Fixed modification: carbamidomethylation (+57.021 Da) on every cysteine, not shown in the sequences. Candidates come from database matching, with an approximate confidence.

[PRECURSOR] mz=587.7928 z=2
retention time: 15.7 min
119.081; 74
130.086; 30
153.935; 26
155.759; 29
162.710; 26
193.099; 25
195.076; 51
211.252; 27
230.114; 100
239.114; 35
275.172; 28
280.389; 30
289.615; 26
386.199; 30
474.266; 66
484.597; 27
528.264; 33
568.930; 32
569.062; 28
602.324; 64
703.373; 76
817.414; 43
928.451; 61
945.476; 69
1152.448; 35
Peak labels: 275.172 [y2] | 474.266 [y4] | 602.324 [y6] | 703.373 [y7] | 817.414 [y8] | 945.476 [y9] | 230.114 [b2] | 130.086 [y1-NH3] | 386.199 [y3-NH3] | 928.451 [y9-NH3] | 528.264 [y10-H2O^2+]
Proposed peptide: TQQNTGAAQQK
Probability correct: 99%
Modifications: none
Elemental formula: C46H79N17O19
Calculated mass: 1173.5738 Da
Precursor mass error: -2.4 ppm
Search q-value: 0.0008
From protein: Seed maturation protein PM30 (PM30, Q9XET0)
Species: Glycine max
Order not fixed by the main ion series: T1-Q2, G6-A7, A8-Q9, Q10-K11

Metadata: Protease for the digest: trypsin. MS/MS on Orbitrap Exploris 480, fragmentation by HCD.